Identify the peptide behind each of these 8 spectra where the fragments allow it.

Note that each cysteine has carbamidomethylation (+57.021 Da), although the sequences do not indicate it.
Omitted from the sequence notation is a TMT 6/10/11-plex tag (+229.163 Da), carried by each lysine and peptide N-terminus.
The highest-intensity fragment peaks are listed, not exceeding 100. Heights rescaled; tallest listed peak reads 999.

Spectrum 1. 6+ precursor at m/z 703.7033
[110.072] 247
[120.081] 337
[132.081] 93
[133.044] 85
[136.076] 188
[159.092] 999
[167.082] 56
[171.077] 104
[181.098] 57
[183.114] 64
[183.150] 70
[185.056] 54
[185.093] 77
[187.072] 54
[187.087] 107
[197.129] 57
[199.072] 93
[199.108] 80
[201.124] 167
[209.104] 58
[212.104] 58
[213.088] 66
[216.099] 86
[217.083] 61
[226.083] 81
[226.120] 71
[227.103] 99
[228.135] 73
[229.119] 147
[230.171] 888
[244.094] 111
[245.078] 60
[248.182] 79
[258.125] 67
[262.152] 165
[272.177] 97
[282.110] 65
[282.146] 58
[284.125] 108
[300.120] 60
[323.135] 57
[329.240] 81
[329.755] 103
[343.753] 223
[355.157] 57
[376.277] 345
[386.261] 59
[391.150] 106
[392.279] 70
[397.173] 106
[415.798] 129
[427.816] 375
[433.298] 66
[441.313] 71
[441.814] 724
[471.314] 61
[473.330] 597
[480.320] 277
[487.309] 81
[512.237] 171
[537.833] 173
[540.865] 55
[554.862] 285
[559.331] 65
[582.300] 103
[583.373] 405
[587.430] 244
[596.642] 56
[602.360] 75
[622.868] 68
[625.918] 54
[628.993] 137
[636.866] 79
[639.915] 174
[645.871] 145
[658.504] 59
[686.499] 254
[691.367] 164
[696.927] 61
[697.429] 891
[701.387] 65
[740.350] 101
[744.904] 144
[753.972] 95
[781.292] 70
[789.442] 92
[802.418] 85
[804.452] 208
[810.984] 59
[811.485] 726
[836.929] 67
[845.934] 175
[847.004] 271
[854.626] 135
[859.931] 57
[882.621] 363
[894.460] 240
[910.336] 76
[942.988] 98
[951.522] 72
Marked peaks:
m/z 376.277: y1+ +K
m/z 473.330: y2+ +P
m/z 415.798: y3++ +K
m/z 480.320: y4++ +E
m/z 537.833: y5++ +D
m/z 602.360: y6++ +E
m/z 587.430: b1+ +K
m/z 686.499: b2+ +V
m/z 343.753: b2++
m/z 392.279: b3++ +P
m/z 882.621: b4+ +V
m/z 441.814: b4++
m/z 554.862: b6++ +PE
m/z 583.373: b7++ +G
m/z 639.915: b8++ +L
m/z 697.429: b9++ +D
m/z 753.972: b10++ +L
m/z 811.485: b11++ +D
m/z 847.004: b12++ +A
m/z 471.314: y4-H2O++
m/z 636.866: y7-H3PO4++
m/z 701.387: y8-H3PO4++
m/z 744.904: y9-H3PO4++
m/z 802.418: y10-H3PO4++
m/z 845.934: y11-H3PO4++
m/z 894.460: y12-H3PO4++
m/z 942.988: y13-H3PO4++
m/z 433.298: b4-NH3++
m/z 658.504: a2+
m/z 854.626: a4+
m/z 167.082: int(PS-H2O)
m/z 185.093: int(PS)
m/z 187.072: int(EG)
m/z 197.129: int(VP)
m/z 199.072: int(SE-H2O)
m/z 199.108: int(PE-CO)
m/z 201.124: int(LD-CO)
m/z 216.099: int(NE-CO)
m/z 217.083: int(SE)
m/z 226.083: int(NE-H2O)
m/z 227.103: int(PE)
m/z 228.135: int(IN)
m/z 229.119: int(LD)
m/z 244.094: int(NE)
m/z 245.078: int(ED)
m/z 258.125: int(AW)
m/z 282.110: int(PSD-H2O)
m/z 282.146: int(PPS)
m/z 284.125: int(PEG)
m/z 300.120: int(PSD)
m/z 397.173: int(PPSD)
m/z 487.309: int(EK)
m/z 512.237: int(PEGLD)
m/z 159.092: imm. W
m/z 230.171: cleaved tag
Candidates:
  KVPVPEGLDLDAWINEPPSDSES[Phospho]EDEKPK, 0.60
  KVPVPEGLDLDAWINEPPSDS[Phospho]ESEDEKPK, 0.35
Localization is not certain.
Source protein: AP-3 complex subunit delta-1 (Ap3d1, O54774); Species: Mus musculus

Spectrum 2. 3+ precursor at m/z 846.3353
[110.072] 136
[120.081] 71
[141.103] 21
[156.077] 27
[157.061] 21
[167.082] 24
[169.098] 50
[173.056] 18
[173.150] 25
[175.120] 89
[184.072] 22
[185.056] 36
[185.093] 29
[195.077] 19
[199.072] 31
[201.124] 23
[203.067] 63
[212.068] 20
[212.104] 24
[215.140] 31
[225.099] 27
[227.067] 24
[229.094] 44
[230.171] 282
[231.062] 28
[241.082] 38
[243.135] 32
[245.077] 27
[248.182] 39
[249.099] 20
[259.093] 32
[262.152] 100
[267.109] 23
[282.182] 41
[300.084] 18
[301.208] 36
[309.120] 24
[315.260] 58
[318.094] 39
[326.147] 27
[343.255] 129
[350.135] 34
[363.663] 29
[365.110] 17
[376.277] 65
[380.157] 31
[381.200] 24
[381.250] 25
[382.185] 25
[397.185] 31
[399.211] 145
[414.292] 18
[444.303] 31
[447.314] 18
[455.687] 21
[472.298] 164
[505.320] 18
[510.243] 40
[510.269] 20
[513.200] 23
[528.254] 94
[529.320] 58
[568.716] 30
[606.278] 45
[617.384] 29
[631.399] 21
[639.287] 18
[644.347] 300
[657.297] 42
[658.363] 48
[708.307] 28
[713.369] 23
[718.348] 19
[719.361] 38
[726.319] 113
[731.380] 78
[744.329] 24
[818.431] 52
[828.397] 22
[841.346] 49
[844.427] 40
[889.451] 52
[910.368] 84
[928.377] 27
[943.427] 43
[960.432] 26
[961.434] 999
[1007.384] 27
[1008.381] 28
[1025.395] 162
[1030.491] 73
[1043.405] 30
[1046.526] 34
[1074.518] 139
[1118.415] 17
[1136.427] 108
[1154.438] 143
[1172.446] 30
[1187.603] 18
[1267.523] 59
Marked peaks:
m/z 175.120: y1+ +R
m/z 262.152: y2+ +S
m/z 399.211: y3+ +H
m/z 528.254: y4+ +E
m/z 657.297: y5+ +E
m/z 343.255: b1+ +L
m/z 472.298: b2+ +E
m/z 529.320: b3+ +G
m/z 644.347: b4+ +D
m/z 731.380: b5+ +S
m/z 961.434: b7+ +DD
m/z 1074.518: b8+ +L
m/z 1187.603: b9+ +L
m/z 381.200: y3-H2O+
m/z 382.185: y3-NH3+
m/z 510.243: y4-H2O+
m/z 639.287: y5-H2O+
m/z 726.319: y6-H3PO4+
m/z 363.663: y6-H3PO4++
m/z 841.346: y7-H3PO4+
m/z 713.369: b5-H2O+
m/z 828.397: b6-H2O+
m/z 943.427: b7-H2O+
m/z 315.260: a1+
m/z 444.303: a2+
m/z 1046.526: a8+
m/z 173.056: int(GD)
m/z 185.056: int(DS-H2O)
m/z 203.067: int(DS)
m/z 215.140: int(LE-CO)
m/z 225.099: int(HS)
m/z 227.067: int(ED-H2O)
m/z 231.062: int(DD)
m/z 241.082: int(EE-H2O)
m/z 243.135: int(LE)
m/z 245.077: int(ED)
m/z 249.099: int(EH-H2O)
m/z 259.093: int(EE)
m/z 267.109: int(EH)
m/z 300.084: int(DSD-H2O)
m/z 318.094: int(DSD)
m/z 110.072: imm. H
m/z 230.171: cleaved tag
Candidates:
  LEGDSDDLLEDS[Phospho]DS[Phospho]EEHSR, 0.95
Theoretical neutral mass: 2535.9730 Da; Source protein: Dual E2 ubiquitin-conjugating enzyme/E3 ubiquitin-protein ligase BIRC6 (Birc6, O88738); Species: Mus musculus

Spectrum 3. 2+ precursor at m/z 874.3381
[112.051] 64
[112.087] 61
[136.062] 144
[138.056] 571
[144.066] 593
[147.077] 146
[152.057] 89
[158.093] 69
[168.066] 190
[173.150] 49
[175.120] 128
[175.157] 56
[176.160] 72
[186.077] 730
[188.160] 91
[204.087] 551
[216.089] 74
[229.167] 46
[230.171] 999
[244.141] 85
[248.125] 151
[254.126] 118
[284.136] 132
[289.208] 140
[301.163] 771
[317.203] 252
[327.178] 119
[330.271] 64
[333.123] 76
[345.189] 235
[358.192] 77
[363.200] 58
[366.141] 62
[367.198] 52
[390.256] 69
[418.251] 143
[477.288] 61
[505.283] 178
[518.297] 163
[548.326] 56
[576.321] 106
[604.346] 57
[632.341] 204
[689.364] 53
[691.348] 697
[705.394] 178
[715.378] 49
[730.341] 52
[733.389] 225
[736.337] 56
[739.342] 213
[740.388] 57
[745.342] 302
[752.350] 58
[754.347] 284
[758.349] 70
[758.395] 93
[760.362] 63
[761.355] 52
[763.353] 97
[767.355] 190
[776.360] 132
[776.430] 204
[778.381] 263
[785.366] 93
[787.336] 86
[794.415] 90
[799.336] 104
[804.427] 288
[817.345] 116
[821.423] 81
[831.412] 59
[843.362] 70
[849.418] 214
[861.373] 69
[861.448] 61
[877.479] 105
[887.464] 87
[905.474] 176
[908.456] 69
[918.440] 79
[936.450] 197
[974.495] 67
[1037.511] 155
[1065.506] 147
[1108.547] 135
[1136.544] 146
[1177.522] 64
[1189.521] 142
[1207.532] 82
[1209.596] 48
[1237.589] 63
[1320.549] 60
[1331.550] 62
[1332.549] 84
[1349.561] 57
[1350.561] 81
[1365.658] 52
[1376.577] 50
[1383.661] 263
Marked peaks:
m/z 175.120: y1+ +R
m/z 317.203: b1+ +S
m/z 418.251: b2+ +T
m/z 505.283: b3+ +S
m/z 576.321: b4+ +A
m/z 691.348: b5+ +D
m/z 778.381: b6+ +S
m/z 849.418: b7+ +A
m/z 936.450: b8+ +S
m/z 158.093: y1-NH3+
m/z 244.141: y2-H3PO4+
m/z 345.189: y3-H3PO4+
m/z 831.412: b7-H2O+
m/z 918.440: b8-H2O+
m/z 1207.532: b11-H3PO4+
m/z 289.208: a1+
m/z 390.256: a2+
m/z 477.288: a3+
m/z 548.326: a4+
m/z 821.423: a7+
m/z 908.456: a8+
m/z 112.087: imm. R-NH3
m/z 230.171: cleaved tag
Candidates:
  STSADSASSS[Phospho]DTS[Phospho]R, 0.55
  STSADSASS[Phospho]SDTS[Phospho]R, 0.25
  STSADSAS[Phospho]SSDTS[Phospho]R, 0.05
Localization is not certain.
Source protein: Serine/arginine repetitive matrix protein 2 (Srrm2, Q8BTI8); Species: Mus musculus

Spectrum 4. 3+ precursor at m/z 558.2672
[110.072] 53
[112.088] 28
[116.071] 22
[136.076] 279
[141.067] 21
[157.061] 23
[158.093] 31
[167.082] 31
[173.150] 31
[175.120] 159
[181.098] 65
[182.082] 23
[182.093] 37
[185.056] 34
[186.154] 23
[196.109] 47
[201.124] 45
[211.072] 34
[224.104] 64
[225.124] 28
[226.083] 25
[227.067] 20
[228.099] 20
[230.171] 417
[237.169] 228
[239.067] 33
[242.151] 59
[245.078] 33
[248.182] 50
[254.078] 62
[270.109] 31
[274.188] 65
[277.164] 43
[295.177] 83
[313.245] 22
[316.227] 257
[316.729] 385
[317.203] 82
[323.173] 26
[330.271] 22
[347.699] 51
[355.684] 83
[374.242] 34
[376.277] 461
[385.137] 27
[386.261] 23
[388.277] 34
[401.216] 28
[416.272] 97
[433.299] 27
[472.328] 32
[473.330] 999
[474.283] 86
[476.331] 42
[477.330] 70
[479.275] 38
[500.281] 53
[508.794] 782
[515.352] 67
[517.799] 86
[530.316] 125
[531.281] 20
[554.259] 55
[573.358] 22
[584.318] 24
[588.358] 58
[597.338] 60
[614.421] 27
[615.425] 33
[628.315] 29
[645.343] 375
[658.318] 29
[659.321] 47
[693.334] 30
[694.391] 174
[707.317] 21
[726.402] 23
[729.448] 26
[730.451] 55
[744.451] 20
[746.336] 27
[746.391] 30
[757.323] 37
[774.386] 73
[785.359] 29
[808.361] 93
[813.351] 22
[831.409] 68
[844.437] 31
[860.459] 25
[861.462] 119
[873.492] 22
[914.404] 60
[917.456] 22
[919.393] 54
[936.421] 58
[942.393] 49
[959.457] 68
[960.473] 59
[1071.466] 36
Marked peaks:
m/z 376.277: y1+ +K
m/z 473.330: y2+ +P
m/z 237.169: y2++
m/z 588.358: y3+ +D
m/z 317.203: b1+ +S
m/z 416.272: b2+ +V
m/z 530.316: b3+ +N
m/z 645.343: b4+ +D
m/z 774.386: b5+ +E
m/z 831.409: b6+ +G
m/z 401.216: y6-H3PO4++
m/z 628.315: b4-NH3+
m/z 388.277: a2+
m/z 746.391: a5+
m/z 230.171: cleaved tag
Candidates:
  SVNDEGS[Phospho]SDPK, 0.60
  SVNDEGSS[Phospho]DPK, 0.35
Localization is not certain.
Source protein: Arginine-glutamic acid dipeptide repeats protein (Rere, Q80TZ9); Species: Mus musculus

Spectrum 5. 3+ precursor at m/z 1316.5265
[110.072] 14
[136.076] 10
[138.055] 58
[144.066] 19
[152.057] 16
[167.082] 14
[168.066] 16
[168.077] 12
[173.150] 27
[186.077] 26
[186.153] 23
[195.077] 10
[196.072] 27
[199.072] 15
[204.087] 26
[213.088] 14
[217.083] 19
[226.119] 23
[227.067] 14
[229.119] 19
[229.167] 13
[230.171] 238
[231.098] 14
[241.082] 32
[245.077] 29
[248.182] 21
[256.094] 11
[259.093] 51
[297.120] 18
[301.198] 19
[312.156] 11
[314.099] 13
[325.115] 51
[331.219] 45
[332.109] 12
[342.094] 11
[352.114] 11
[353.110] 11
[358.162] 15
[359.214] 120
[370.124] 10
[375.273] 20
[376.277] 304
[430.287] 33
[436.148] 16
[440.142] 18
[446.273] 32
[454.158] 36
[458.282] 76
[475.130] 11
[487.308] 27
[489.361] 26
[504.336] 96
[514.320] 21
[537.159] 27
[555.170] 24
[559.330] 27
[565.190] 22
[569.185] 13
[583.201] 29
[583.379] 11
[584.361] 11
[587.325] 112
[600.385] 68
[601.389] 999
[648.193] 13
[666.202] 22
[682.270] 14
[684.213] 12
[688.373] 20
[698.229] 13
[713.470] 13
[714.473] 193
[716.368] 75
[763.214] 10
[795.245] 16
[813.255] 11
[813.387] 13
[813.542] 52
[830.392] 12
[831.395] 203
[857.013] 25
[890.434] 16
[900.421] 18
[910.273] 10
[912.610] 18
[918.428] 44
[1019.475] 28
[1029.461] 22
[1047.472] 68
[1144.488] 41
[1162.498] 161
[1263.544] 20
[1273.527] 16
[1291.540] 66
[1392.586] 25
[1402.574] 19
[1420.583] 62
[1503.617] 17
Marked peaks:
m/z 376.277: y1+ +K
m/z 504.336: y2+ +Q
m/z 601.389: y3+ +P
m/z 301.198: y3++
m/z 714.473: y4+ +I
m/z 813.542: y5+ +V
m/z 912.610: y6+ +V
m/z 359.214: b1+ +E
m/z 458.282: b2+ +V
m/z 587.325: b3+ +E
m/z 716.368: b4+ +E
m/z 831.395: b5+ +D
m/z 918.428: b6+ +S
m/z 1047.472: b7+ +E
m/z 1162.498: b8+ +D
m/z 1291.540: b9+ +E
m/z 1420.583: b10+ +E
m/z 487.308: y2-NH3+
m/z 583.379: y3-H2O+
m/z 584.361: y3-NH3+
m/z 813.387: b5-H2O+
m/z 900.421: b6-H2O+
m/z 1029.461: b7-H2O+
m/z 1144.488: b8-H2O+
m/z 1273.527: b9-H2O+
m/z 1402.574: b10-H2O+
m/z 1503.617: b11-CH4SO+
m/z 331.219: a1+
m/z 430.287: a2+
m/z 559.330: a3+
m/z 688.373: a4+
m/z 890.434: a6+
m/z 1019.475: a7+
m/z 1263.544: a9+
m/z 1392.586: a10+
m/z 199.072: int(SE-H2O)
m/z 217.083: int(SE)
m/z 226.119: int(PQ)
m/z 227.067: int(ED-H2O)
m/z 229.119: int(VE)
m/z 231.098: int(EE-CO)
m/z 241.082: int(EE-H2O)
m/z 245.077: int(ED)
m/z 259.093: int(EE)
m/z 314.099: int(EDS-H2O)
m/z 332.109: int(EDS)
m/z 358.162: int(VEE)
m/z 475.130: int(DEDD)
m/z 230.171: cleaved tag
Candidates:
  EVEEDSEDEEM[Oxidation]S[Phospho]EDEDDS[Phospho]SGEEEVVIPQK, 0.35
  EVEEDSEDEEM[Oxidation]SEDEDDS[Phospho]S[Phospho]GEEEVVIPQK, 0.30
  EVEEDSEDEEM[Oxidation]S[Phospho]EDEDDSS[Phospho]GEEEVVIPQK, 0.30
Localization is not certain.
Source protein: Nucleolin (Ncl, P09405); Species: Mus musculus

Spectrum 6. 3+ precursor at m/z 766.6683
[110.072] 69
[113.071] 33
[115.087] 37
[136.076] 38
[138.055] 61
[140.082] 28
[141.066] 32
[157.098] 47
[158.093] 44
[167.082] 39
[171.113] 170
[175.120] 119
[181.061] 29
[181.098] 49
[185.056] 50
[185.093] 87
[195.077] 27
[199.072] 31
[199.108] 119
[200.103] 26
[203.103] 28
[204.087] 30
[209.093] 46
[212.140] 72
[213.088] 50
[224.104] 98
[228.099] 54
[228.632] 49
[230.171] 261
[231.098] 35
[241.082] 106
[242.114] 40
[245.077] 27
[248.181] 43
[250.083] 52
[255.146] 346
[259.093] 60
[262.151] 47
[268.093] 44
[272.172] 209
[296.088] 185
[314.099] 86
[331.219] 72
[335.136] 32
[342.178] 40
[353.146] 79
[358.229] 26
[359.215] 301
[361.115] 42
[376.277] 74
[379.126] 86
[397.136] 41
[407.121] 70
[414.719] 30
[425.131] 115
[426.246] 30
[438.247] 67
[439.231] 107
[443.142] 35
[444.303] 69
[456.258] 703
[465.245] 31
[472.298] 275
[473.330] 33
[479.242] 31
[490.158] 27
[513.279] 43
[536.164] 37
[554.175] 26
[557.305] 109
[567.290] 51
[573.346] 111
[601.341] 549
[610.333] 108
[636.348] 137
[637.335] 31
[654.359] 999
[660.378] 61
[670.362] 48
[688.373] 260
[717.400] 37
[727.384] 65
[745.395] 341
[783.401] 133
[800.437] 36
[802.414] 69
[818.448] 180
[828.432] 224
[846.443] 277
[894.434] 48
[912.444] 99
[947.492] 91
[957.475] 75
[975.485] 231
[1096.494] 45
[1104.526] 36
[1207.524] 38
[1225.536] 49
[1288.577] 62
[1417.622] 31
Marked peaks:
m/z 175.120: y1+ +R
m/z 272.172: y2+ +P
m/z 456.258: y4+ +PS
m/z 228.632: y4++
m/z 557.305: y5+ +T
m/z 654.359: y6+ +P
m/z 783.401: y7+ +E
m/z 912.444: y8+ +E
m/z 359.215: b1+ +E
m/z 472.298: b2+ +L
m/z 601.341: b3+ +E
m/z 688.373: b4+ +S
m/z 745.395: b5+ +G
m/z 846.443: b6+ +T
m/z 975.485: b7+ +E
m/z 1104.526: b8+ +E
m/z 158.093: y1-NH3+
m/z 255.146: y2-NH3+
m/z 342.178: y3-NH3+
m/z 438.247: y4-H2O+
m/z 439.231: y4-NH3+
m/z 636.348: y6-H2O+
m/z 637.335: y6-NH3+
m/z 894.434: y8-H2O+
m/z 1096.494: y10-H3PO4+
m/z 1225.536: y11-H3PO4+
m/z 670.362: b4-H2O+
m/z 727.384: b5-H2O+
m/z 828.432: b6-H2O+
m/z 957.475: b7-H2O+
m/z 1288.577: b10-H3PO4+
m/z 1417.622: b11-H3PO4+
m/z 331.219: a1+
m/z 444.303: a2+
m/z 573.346: a3+
m/z 660.378: a4+
m/z 717.400: a5+
m/z 818.448: a6+
m/z 947.492: a7+
m/z 157.098: int(PS-CO)
m/z 167.082: int(PS-H2O)
m/z 171.113: int(PT-CO)
m/z 181.098: int(PT-H2O)
m/z 185.093: int(PS)
m/z 199.108: int(PT)
m/z 203.103: int(TE-CO)
m/z 213.088: int(TE-H2O)
m/z 231.098: int(TE)
m/z 241.082: int(EE-H2O)
m/z 245.077: int(DE)
m/z 259.093: int(EE)
m/z 230.171: cleaved tag
Candidates:
  ELESGTEES[Phospho]DEEPTPSPR, 0.99
Theoretical neutral mass: 2296.9787 Da; Source protein: Mitogen-activated protein kinase kinase kinase 4 (Map3k4, O08648); Species: Mus musculus

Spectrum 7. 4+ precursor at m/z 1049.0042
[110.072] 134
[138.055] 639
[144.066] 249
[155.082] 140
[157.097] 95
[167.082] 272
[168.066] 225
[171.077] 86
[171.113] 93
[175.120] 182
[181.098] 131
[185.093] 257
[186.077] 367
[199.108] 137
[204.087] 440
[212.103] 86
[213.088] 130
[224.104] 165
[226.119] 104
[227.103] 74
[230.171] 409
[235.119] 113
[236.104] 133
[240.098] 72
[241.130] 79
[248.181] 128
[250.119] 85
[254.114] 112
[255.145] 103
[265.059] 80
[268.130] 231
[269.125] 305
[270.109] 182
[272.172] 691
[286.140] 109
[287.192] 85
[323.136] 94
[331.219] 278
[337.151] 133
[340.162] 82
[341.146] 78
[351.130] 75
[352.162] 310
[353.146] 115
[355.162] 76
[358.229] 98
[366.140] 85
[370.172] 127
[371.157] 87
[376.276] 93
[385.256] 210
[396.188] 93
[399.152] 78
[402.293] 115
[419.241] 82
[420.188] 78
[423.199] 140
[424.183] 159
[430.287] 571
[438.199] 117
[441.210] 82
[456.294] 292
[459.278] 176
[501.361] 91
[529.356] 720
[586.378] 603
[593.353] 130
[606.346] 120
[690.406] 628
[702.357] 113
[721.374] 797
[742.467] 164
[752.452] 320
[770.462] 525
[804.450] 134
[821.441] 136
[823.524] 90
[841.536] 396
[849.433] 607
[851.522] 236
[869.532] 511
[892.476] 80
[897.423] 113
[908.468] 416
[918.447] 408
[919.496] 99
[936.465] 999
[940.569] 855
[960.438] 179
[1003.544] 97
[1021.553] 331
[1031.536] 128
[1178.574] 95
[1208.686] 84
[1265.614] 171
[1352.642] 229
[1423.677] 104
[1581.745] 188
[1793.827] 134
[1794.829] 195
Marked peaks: no ion series assigned
Candidates: unassigned

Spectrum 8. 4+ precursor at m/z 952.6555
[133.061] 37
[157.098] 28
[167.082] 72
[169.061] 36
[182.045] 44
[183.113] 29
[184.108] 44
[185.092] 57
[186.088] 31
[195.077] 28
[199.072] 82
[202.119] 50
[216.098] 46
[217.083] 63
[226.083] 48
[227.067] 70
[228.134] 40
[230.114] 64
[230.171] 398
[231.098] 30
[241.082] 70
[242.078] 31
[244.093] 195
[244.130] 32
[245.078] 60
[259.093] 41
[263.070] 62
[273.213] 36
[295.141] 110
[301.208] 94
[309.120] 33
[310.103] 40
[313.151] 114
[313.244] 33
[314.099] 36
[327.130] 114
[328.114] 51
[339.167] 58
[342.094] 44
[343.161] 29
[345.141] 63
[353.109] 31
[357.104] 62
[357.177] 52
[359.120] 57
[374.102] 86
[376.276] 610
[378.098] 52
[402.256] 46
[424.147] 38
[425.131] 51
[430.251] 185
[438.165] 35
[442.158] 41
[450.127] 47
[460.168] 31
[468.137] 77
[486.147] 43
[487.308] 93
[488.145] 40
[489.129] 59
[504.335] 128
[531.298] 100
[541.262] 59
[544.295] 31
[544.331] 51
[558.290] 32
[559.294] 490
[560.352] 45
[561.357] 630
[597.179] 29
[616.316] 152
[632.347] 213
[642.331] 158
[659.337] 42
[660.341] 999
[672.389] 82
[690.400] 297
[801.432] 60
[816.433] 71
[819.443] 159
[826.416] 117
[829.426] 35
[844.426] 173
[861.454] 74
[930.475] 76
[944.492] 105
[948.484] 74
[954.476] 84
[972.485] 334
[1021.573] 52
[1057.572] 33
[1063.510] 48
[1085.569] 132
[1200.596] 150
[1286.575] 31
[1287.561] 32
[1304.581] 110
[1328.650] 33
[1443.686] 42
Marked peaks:
m/z 376.276: y1+ +K
m/z 504.335: y2+ +Q
m/z 561.357: y3+ +G
m/z 690.400: y4+ +E
m/z 819.443: y5+ +E
m/z 948.484: y6+ +E
m/z 1063.510: y7+ +D
m/z 301.208: b1+ +A
m/z 430.251: b2+ +E
m/z 559.294: b3+ +E
m/z 660.341: b4+ +T
m/z 844.426: b6+ +PS
m/z 972.485: b7+ +Q
m/z 1085.569: b8+ +L
m/z 1200.596: b9+ +D
m/z 1328.650: b10+ +Q
m/z 1443.686: b11+ +D
m/z 487.308: y2-NH3+
m/z 544.331: y3-NH3+
m/z 672.389: y4-H2O+
m/z 801.432: y5-H2O+
m/z 930.475: y6-H2O+
m/z 1304.581: y10-H3PO4+
m/z 642.331: b4-H2O+
m/z 826.416: b6-H2O+
m/z 954.476: b7-H2O+
m/z 273.213: a1+
m/z 402.256: a2+
m/z 531.298: a3+
m/z 632.347: a4+
m/z 816.433: a6+
m/z 944.492: a7+
m/z 1057.572: a8+
m/z 157.098: int(PS-CO)
m/z 167.082: int(PS-H2O)
m/z 185.092: int(PS)
m/z 186.088: int(GQ)
m/z 199.072: int(DT-H2O)
m/z 202.119: int(TQ-CO)
m/z 216.098: int(SQ)
m/z 217.083: int(DT)
m/z 227.067: int(DE-H2O)
m/z 228.134: int(QV)
m/z 230.114: int(TQ)
m/z 231.098: int(ET)
m/z 241.082: int(EE-H2O)
m/z 244.093: int(DQ)
m/z 245.078: int(DE)
m/z 259.093: int(EE)
m/z 263.070: int(DM[Oxidation])
m/z 295.141: int(PSQ-H2O)
m/z 313.151: int(PSQ)
m/z 327.130: int(QDT-H2O)
m/z 343.161: int(VQD)
m/z 345.141: int(QDT)
m/z 357.177: int(QLD)
m/z 359.120: int(DQD)
m/z 378.098: int(DM[Oxidation]D)
m/z 460.168: int(DQDT)
m/z 541.262: int(PSQLD)
m/z 230.171: cleaved tag
Candidates:
  AEETPSQLDQDTQVQDM[Oxidation]DEGS[Phospho]DDEEEGQK, 0.85
  AEETPSQLDQDT[Phospho]QVQDM[Oxidation]DEGSDDEEEGQK, 0.15
Localization is not certain.
Theoretical neutral mass: 3806.5879 Da; Source protein: Splicing factor 3A subunit 1 (Sf3a1, Q8K4Z5); Species: Mus musculus

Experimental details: Taxonomy: Mus musculus. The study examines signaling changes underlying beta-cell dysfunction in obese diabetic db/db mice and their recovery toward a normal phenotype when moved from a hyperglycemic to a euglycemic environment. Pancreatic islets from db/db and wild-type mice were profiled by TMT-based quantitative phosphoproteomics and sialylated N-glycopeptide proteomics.